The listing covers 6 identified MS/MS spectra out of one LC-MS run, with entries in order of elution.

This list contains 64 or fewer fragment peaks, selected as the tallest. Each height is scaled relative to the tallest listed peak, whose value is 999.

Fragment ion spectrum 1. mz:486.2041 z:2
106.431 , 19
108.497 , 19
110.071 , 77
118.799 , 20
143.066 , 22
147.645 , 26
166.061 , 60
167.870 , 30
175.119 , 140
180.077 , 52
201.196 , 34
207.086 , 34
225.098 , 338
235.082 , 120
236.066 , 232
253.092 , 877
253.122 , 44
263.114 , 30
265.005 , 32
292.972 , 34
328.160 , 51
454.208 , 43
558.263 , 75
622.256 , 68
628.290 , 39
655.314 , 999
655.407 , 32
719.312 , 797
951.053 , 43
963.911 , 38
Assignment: DHPGQM(+15.99)DR
ID confidence: very likely
Calculated monoisotopic mass: 970.3927 Da | Error: +1.0 ppm
Interpreted peaks: Imm-H at 110.07; y1 at 175.12; a2 at 225.10; b2-H2O at 235.08; b2 at 253.09; p-CH4SO++ at 454.21; y5-CH4SO at 558.26; y5 at 622.26; y6-CH4SO at 655.31; y6 at 719.31

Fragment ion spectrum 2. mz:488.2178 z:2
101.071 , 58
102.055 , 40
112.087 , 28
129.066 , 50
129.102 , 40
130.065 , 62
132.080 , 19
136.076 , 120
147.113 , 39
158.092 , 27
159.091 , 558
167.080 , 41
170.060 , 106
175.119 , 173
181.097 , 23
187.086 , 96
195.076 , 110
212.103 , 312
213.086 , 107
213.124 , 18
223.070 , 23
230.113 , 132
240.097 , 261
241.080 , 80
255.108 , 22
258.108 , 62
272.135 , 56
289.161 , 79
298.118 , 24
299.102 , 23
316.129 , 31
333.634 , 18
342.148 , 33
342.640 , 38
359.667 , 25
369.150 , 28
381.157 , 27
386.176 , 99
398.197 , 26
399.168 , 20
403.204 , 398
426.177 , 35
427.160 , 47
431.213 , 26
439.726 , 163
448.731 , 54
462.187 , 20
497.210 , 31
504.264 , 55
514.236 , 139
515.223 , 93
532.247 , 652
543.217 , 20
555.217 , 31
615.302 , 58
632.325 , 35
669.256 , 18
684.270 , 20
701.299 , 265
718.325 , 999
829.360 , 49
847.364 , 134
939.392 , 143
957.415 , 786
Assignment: QEWENNR
ID confidence: near certain
Calculated monoisotopic mass: 974.4206 Da | Error: +0.5 ppm
Interpreted peaks: a1 at 101.07; Imm-E at 102.06; Imm-R-NH3 at 112.09; y1-NH3 at 158.09; Imm-W at 159.09; y1 at 175.12; a2 at 230.11; b2-H2O at 240.10; b2-NH3 at 241.08; b2 at 258.11; y2-NH3 at 272.14; y2 at 289.16; int EW-H2O at 298.12; int EW at 316.13; y5++ at 359.67; y3-NH3 at 386.18; y3 at 403.20; b3-H2O at 426.18; b3-NH3 at 427.16; y4-H2O at 514.24; y4-NH3 at 515.22; y4 at 532.25; b4-H2O at 555.22; b5-H2O at 669.26; y5-NH3 at 701.30; y5 at 718.33; y6-H2O at 829.36; y6 at 847.36

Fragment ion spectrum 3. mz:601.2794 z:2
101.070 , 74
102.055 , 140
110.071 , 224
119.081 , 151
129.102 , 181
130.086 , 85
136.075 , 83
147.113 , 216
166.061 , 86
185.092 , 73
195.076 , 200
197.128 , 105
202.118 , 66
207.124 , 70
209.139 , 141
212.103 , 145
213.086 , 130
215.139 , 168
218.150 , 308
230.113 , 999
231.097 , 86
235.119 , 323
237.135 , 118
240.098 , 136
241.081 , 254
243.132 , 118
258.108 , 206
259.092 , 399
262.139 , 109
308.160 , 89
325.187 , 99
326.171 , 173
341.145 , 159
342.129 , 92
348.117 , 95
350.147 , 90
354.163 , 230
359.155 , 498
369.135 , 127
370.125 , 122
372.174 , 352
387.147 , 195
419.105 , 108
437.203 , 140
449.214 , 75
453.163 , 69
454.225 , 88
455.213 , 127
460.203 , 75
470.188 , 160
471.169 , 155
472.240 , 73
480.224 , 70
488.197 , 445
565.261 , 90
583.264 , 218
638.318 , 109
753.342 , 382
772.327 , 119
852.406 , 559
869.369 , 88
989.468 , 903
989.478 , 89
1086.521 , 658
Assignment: DPHVDQYEAK
ID confidence: near certain
Calculated monoisotopic mass: 1200.5411 Da | Error: +2.6 ppm
Interpreted peaks: Imm-Q at 101.07; Imm-E at 102.06; Imm-H at 110.07; y1-H2O at 129.10; y1-NH3 at 130.09; Imm-Y at 136.08; y1 at 147.11; a2 at 185.09; b2-H2O at 195.08; b2 at 213.09; y2 at 218.15; b3 at 350.15; b4 at 449.21; y5 at 638.32; y6 at 753.34; y7 at 852.41; y8 at 989.47; y9 at 1086.52

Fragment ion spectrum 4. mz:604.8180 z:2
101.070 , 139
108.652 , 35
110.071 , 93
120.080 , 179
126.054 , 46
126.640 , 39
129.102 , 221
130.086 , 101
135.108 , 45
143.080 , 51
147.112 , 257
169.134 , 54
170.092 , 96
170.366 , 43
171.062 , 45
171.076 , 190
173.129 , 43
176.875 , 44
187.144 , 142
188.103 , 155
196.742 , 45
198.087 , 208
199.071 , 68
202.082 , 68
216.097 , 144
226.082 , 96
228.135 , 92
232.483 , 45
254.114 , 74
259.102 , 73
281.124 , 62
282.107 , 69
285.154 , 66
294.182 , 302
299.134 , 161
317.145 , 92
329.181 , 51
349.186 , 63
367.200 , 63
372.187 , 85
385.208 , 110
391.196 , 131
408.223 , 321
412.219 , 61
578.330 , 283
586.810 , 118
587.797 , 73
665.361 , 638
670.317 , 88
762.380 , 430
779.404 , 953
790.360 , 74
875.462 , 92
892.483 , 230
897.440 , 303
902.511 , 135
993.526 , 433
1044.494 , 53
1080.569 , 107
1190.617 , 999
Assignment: QSTLNSGLNFK
ID confidence: near certain
Calculated monoisotopic mass: 1207.6197 Da | Error: +1.4 ppm
Interpreted peaks: a1 at 101.07; Imm-F at 120.08; y1-H2O at 129.10; y1-NH3 at 130.09; y1 at 147.11; a2 at 188.10; b2-H2O at 198.09; b2-NH3 at 199.07; int NS at 202.08; b2 at 216.10; int LN at 228.14; int NSG at 259.10; int GLN at 285.15; y2 at 294.18; b3-H2O at 299.13; b3 at 317.15; int TLN at 329.18; int LNSG at 372.19; y3-NH3 at 391.20; y3 at 408.22; b4-H2O at 412.22; y5 at 578.33; y6 at 665.36; b7-H2O at 670.32; y7-NH3 at 762.38; y7 at 779.40; y8-NH3 at 875.46; y8 at 892.48; b9-H2O at 897.44; y9 at 993.53; y10 at 1080.57

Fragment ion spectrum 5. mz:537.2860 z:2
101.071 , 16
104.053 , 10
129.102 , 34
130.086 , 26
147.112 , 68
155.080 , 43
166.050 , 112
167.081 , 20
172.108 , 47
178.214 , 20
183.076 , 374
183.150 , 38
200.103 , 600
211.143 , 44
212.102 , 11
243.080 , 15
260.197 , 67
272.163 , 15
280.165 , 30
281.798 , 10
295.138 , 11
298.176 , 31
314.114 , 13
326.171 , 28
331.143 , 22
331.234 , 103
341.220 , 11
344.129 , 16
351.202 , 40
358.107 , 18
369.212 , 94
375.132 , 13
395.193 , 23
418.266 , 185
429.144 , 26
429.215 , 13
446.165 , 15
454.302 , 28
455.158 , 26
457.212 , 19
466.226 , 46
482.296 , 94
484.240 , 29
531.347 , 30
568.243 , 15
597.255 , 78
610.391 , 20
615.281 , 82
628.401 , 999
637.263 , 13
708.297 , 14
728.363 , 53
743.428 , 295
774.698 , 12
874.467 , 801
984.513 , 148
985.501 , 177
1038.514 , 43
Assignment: AQMDPLSALK
ID confidence: near certain
Calculated monoisotopic mass: 1072.5587 Da | Error: -1.1 ppm
Interpreted peaks: Imm-Q at 101.07; Imm-M at 104.05; y1-H2O at 129.10; y1-NH3 at 130.09; y1 at 147.11; a2 at 172.11; b2-NH3 at 183.08; int PL-CO at 183.15; b2 at 200.10; int PL at 211.14; y2 at 260.20; int PLS-H2O at 280.17; int PLS at 298.18; b3-NH3 at 314.11; int DPL at 326.17; b3 at 331.14; y3 at 331.23; int MDP at 344.13; int PLSA at 369.21; int QMD at 375.13; y4 at 418.27; b4-NH3 at 429.14; b4 at 446.17; int MDPL at 457.21; int PLSAL at 482.30; y5 at 531.35; y6-H2O at 610.39; y6 at 628.40; y7 at 743.43; y8 at 874.47; y9-H2O at 984.51; y9-NH3 at 985.50

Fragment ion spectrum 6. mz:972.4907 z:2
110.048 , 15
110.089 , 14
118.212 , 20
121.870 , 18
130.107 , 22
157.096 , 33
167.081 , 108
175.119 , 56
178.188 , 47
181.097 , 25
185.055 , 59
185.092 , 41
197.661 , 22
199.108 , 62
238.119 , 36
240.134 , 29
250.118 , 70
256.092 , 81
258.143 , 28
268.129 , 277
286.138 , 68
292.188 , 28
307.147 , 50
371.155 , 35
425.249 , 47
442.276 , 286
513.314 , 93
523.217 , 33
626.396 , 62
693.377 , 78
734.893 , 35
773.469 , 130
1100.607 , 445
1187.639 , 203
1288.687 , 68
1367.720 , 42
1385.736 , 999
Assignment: DSAPSTPTSPTEFLAPGLR
ID confidence: near certain
Calculated monoisotopic mass: 1942.9636 Da | Error: +1.7 ppm
Interpreted peaks: int PS-CO at 157.10; int PS-H2O at 167.08; y1 at 175.12; int TP-H2O at 181.10; b2-H2O at 185.06; int PS at 185.09; int TP at 199.11; b3-H2O at 256.09; int PST-H2O at 268.13; int PST at 286.14; b4 at 371.16; y4-NH3 at 425.25; y4 at 442.28; y5 at 513.31; y6 at 626.40; y13++ at 693.38; y14-H2O++ at 734.89; y7 at 773.47; y10 at 1100.61; y11 at 1187.64; y12 at 1288.69; y13-H2O at 1367.72; y13 at 1385.74

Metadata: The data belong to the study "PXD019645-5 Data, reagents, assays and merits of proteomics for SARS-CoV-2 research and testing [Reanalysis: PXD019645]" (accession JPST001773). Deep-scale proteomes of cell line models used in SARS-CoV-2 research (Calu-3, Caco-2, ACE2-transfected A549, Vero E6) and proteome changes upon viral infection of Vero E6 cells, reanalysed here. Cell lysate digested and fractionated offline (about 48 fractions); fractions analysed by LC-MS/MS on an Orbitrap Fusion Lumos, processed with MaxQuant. The protease here was trypsin. Source instrument: Orbitrap Fusion Lumos.